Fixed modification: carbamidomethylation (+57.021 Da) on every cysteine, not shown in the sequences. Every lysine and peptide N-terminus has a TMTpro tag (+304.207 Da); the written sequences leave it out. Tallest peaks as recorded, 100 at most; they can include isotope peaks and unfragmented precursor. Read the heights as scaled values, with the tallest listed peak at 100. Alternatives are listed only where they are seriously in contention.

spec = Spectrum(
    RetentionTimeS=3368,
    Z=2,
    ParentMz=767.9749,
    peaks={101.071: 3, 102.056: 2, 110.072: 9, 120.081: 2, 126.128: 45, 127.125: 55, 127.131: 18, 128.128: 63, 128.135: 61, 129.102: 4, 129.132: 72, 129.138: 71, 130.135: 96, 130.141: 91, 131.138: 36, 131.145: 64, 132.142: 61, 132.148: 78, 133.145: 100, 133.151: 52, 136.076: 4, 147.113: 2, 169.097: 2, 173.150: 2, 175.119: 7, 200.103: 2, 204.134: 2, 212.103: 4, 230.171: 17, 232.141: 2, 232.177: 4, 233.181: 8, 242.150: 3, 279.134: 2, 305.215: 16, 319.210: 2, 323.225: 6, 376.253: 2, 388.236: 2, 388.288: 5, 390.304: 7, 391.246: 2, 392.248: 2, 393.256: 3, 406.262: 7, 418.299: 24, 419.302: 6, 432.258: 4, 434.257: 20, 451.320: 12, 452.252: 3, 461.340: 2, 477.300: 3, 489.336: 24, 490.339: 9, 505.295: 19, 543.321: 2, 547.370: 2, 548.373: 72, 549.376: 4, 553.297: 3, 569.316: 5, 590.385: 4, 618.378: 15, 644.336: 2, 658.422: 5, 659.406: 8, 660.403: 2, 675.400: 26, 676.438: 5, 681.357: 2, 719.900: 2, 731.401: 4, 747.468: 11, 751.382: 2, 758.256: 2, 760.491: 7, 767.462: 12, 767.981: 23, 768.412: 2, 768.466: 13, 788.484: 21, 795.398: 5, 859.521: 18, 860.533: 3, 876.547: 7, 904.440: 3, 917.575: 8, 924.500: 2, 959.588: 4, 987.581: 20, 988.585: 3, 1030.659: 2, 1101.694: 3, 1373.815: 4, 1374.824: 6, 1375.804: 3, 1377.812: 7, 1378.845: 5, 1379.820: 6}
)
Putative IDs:
- EALGIAQPK [0.99]
Chemical formula: C57[13C]14H121N13[15N]4O19 | Calculated mass: 1533.9376 Da | Bond coverage: 8 of 8 | Observed mass: 1533.935 Da
Interpreted peaks: 101.071 Q immonium | 102.056 E immonium | 126.128 reporter | 127.125 reporter | 127.131 reporter | 128.128 reporter | 128.135 reporter | 129.132 reporter | 129.138 reporter | 130.135 reporter | 130.141 reporter | 131.138 reporter | 131.145 reporter | 132.142 reporter | 132.148 reporter | 133.145 reporter | 133.151 reporter | 200.103 int AQ | 242.150 int ALG | 305.215 intact tag | 406.262 a1 | 434.257 b1 | 451.320 y1 | 477.300 a2 | 505.295 b2 | 548.373 y2 | 549.376 y2 isotope | 590.385 a3 | 618.378 b3 | 658.422 y3-H2O | 659.406 y3-NH3 | 660.403 y3-NH3 isotope | 675.400 b4 | 676.438 y3 | 747.468 y4 | 760.491 a5 | 767.981 precursor++ | 788.484 b5 | 859.521 b6 | 917.575 y6 | 959.588 a7 | 987.581 b7 | 988.585 b7 isotope | 1030.659 y7 | 1101.694 y8

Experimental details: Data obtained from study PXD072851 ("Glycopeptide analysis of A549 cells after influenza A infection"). The sample: organism: Homo sapiens; influenza A virus; strain: A549; material: cells; fraction: F13. Proteolytic enzyme: trypsin. Ion dissociation was performed by HCD.